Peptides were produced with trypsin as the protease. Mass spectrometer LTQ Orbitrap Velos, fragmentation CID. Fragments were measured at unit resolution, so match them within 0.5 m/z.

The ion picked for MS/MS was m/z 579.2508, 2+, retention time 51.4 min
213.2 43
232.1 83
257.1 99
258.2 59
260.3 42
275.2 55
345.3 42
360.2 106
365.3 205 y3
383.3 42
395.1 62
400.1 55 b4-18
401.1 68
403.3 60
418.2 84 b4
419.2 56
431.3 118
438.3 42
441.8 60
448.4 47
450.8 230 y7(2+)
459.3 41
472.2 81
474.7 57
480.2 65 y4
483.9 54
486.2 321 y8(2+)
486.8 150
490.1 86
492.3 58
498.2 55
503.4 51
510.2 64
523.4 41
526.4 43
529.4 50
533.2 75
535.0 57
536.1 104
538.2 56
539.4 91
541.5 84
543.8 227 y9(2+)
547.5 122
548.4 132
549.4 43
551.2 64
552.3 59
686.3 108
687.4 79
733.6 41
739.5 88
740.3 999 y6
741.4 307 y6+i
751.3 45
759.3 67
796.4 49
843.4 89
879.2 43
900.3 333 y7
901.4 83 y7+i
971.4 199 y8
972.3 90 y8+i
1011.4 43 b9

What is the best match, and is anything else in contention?
ADAC(cam)YPDFAK - almost certain

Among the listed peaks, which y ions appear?
y3, y4, y6, y7, y8 and y9.

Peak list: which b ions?
b4 and b9.

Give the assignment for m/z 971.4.
The peak at m/z 971.4 is y8: the last 8 residues (ACYPDFAK), charge 1+.